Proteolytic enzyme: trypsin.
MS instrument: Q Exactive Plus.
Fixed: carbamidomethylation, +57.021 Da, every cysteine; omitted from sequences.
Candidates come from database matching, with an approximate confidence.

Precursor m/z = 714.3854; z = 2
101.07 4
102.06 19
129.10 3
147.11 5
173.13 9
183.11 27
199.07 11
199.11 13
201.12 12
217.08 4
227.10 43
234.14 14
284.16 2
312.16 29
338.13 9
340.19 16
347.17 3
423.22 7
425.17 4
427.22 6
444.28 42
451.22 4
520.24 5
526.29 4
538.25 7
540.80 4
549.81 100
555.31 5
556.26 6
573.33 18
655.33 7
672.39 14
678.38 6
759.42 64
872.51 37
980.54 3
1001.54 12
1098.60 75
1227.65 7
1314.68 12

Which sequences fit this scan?
1. ISEPEISVEPISK 0.99

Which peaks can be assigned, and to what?
147.11 -> y1+, 234.14 -> y2+, 444.28 -> y4+, 573.33 -> y5+, 672.39 -> y6+, 759.42 -> y7+, 872.51 -> y8+, 1098.60 -> y10+, 549.81 -> y10++, 1227.65 -> y11+, 1314.68 -> y12+, 201.12 -> b2+, 427.22 -> b4+, 556.26 -> b5+, 129.10 -> y1-H2O+, 555.31 -> y5-H2O+, 540.80 -> y10-H2O++, 183.11 -> b2-H2O+, 312.16 -> b3-H2O+, 538.25 -> b5-H2O+, 173.13 -> a2+, 199.07 -> int SE-H2O, 199.11 -> int EP-CO, 217.08 -> int SE, 227.10 -> int EP, 340.19 -> int PEI, 526.29 -> int PEISV, 655.33 -> int PEISVE, 102.06 -> E immonium

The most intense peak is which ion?
The peak at m/z 549.81 belongs to y10++, i.e. the last 10 residues (PEISVEPISK), charge 2+.

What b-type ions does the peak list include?
b2, b4 and b5.

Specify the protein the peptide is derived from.
Kinectin (NEZAVI_LOCUS4771, A0A9P0ED43), residues 161 to 173.

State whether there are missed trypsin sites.
No.